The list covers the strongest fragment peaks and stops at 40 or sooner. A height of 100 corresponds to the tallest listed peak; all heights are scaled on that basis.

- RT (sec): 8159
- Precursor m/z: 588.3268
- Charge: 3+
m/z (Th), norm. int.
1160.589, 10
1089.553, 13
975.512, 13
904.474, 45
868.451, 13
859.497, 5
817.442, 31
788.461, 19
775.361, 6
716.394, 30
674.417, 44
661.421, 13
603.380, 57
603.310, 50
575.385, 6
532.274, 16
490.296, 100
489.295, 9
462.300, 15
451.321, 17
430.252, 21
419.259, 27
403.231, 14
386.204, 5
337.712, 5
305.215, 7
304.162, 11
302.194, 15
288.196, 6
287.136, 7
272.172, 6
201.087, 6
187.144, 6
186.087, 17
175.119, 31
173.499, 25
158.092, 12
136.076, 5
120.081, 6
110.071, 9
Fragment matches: y1-NH3 = 158.092 | y1 = 175.119 | internal AN = 186.087 | internal AE = 201.087 | y2-NH3 = 287.136 | y2 = 304.162 | whole tag = 305.215 | y3-NH3 = 386.204 | y3 = 403.231 | b1 = 419.259 | a2 = 462.300 | b2 = 490.296 | y4 = 532.274 | a3 = 575.385 | y5 = 603.310 | b3 = 603.380 | b4 = 674.417 | y6 = 716.394 | b5 = 788.461 | y7 = 817.442 | b6 = 859.497 | y8 = 904.474 | y9 = 975.512 | y10 = 1089.553 | y11 = 1160.589
Proposed peptide: (+304.21)-NAIANASTLAEVER [99%]
PTMs: a TMTpro tag on the N-terminus
Molecular formula: C68[13C]7H128N20[15N]2O26
Precursor mass error: +2.3 ppm
Matched intensity: 78%
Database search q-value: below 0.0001
Species: Mus musculus
Observed mass: 1761.959 Da
Order not shown by the fragments: none

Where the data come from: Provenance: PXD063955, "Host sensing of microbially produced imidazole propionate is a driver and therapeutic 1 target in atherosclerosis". Sample from Mus musculus. Digestion of the proteins employed trypsin. Spectra from Orbitrap Fusion, fragmentation method HCD.